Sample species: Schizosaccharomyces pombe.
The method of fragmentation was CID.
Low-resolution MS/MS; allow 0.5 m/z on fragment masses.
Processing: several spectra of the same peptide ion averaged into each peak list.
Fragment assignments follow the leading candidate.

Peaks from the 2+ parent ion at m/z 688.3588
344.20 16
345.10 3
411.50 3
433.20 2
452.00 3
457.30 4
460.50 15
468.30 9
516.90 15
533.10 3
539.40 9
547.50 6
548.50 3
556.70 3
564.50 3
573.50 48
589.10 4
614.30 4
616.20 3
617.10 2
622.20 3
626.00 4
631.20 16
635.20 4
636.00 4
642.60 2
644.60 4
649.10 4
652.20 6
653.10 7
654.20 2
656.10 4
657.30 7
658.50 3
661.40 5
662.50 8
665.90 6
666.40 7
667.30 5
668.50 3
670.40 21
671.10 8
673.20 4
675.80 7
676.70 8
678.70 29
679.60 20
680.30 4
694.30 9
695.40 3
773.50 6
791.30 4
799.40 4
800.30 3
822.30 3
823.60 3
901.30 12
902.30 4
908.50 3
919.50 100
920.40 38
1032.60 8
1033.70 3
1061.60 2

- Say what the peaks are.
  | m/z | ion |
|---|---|
| 344.20 | b3 |
| 457.30 | b4 |
| 460.50 | y8^2 |
| 468.30 | y4 |
| 516.90 | y9^2 |
| 573.50 | y10^2 |
| 631.20 | y11^2 |
| 694.30 | y6 |
| 695.40 | y6 13C |
| 908.50 | b8 |
| 919.50 | y8 |
| 920.40 | y8 13C |
| 1032.60 | y9 |
| 1033.70 | y9 13C |

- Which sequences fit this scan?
  1. DDILPKPESFSK	0.99

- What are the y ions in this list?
  y4, y6, y8, y9, y10 and y11.

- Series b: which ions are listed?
  b3, b4 and b8.